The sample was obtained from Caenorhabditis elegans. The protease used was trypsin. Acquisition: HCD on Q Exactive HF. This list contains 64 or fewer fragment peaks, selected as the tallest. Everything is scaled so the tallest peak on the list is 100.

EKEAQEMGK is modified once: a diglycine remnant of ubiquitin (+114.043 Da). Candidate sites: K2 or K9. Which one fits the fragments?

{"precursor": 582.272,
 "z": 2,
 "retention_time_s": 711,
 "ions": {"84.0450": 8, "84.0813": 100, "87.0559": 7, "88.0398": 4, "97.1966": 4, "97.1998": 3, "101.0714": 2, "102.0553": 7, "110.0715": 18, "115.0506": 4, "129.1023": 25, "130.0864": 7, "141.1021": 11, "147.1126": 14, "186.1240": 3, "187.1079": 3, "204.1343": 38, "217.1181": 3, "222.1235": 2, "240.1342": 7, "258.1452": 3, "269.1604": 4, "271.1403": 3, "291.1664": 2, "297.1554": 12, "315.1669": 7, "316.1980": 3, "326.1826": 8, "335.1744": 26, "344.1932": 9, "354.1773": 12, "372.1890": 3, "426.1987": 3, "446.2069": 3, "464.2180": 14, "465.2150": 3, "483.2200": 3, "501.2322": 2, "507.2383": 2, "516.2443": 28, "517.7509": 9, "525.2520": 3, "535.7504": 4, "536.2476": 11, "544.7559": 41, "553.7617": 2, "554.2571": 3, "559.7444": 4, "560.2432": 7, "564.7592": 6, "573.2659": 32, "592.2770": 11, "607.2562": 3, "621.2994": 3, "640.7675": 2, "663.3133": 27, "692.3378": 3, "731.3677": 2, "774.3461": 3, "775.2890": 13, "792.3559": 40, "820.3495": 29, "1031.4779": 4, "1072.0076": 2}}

With the modification on K2 there is a fit to y2 at 204.1343, y6 at 663.3133 and y7 at 792.3559; with it on K9 there is not. It sits on K2: EK[GG]EAQEMGK.

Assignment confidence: high, 99%
Peak labels: 84.0450 (Imm-E-18); 84.0813 (Imm-K-17); 101.0714 (Imm-Q); 102.0553 (a1); 129.1023 (y1-18); 130.0864 (y1-17); 147.1126 (y1); 186.1240 (y2-18); 187.1079 (y2-17); 204.1343 (y2); 335.1744 (y3); 344.1932 (a2); 354.1773 (b2-18); 372.1890 (b2); 446.2069 (y4-18); 464.2180 (y4); 483.2200 (b3-18); 501.2322 (b3); 517.7509 (y8^2); 554.2571 (b4-18); 573.2659 (precursor-18^2); 592.2770 (y5); 663.3133 (y6); 774.3461 (y7-18); 792.3559 (y7)